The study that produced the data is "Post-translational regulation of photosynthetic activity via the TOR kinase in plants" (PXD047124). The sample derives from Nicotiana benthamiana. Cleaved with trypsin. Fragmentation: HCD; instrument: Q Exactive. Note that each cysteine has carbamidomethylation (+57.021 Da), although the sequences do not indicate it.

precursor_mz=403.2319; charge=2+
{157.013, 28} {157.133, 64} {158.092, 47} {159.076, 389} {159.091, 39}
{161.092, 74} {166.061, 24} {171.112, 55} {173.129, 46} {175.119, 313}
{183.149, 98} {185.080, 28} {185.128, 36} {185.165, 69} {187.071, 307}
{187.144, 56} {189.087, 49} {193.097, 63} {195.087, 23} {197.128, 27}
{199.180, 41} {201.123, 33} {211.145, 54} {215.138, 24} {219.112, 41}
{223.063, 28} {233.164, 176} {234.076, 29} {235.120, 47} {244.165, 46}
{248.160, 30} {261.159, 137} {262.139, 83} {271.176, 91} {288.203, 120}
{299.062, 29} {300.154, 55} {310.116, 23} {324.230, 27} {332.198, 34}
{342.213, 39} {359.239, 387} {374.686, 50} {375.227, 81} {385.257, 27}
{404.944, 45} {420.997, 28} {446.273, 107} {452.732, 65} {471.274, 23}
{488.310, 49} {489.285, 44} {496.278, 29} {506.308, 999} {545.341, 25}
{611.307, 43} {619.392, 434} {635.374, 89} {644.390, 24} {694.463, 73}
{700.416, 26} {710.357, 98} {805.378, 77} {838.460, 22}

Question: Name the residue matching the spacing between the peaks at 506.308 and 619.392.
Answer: The two peaks differ by 113.084; this matches leucine or isoleucine (L/I), residue mass 113.084.

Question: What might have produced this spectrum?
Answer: DALFALR
Certainty: 0.99
Alternatives: none in contention

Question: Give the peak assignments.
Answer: y4+ 506.308, y5+ 619.392, a2+ 159.076, y3+ 359.239, y1+ 175.119, b2+ 187.071, int(LF-CO) 233.164, int(LF) 261.159, y2+ 288.203, y2-NH3+ 271.176, int(AL-CO) 157.133, b3+ 300.154, y1-NH3+ 158.092, y4-NH3+ 489.285, int(FA) 219.112, y3-NH3+ 342.213, int(AL) 185.128, int(ALF) 332.198

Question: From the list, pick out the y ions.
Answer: y1, y2, y3, y4 and y5.

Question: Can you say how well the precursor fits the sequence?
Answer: Theory gives m/z 403.2320; the error is then -0.2 ppm.

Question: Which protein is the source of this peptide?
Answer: Proteasome subunit alpha type (LOC104221769, A0A1U7WAE4, Nicotiana sylvestris), residues 190 to 196 (other genes whose proteins hold it: 5).